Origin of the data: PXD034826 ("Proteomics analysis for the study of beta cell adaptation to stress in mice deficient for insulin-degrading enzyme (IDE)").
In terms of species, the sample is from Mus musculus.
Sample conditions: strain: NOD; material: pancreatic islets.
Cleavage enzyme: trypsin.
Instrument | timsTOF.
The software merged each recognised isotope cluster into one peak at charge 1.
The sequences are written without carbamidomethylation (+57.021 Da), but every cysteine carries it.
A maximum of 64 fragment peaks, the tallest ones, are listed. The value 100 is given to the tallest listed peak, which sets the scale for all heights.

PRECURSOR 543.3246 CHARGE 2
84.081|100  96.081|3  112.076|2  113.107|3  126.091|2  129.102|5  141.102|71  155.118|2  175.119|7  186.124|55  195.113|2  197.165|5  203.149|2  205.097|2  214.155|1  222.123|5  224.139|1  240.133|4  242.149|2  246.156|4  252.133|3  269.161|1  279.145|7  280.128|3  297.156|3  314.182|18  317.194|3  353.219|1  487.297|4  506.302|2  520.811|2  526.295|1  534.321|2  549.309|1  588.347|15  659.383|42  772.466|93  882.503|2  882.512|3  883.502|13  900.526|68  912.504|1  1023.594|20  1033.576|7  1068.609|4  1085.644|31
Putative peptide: QGKTALAVAAR
Chance of being right: 0.99
Molecular formula: C46H84N16O14
Calculated monoisotopic mass: 1084.6353 Da
Precursor mass error: -0.6 ppm
Cleavages seen: 5 of 10
Measured neutral mass: 1084.635 Da
Residues the ladder does not order: Q1-K3, T4-L6, A7-V8
Assigned peaks:
- 84.081: imm. K-NH3
- 175.119: y1
- 242.149: int AVA
- 246.156: y2
- 297.156: b3-NH3
- 314.182: b3
- 317.194: y3
- 487.297: y5
- 534.321: p-H2O^2+
- 772.466: y8
- 1085.644: p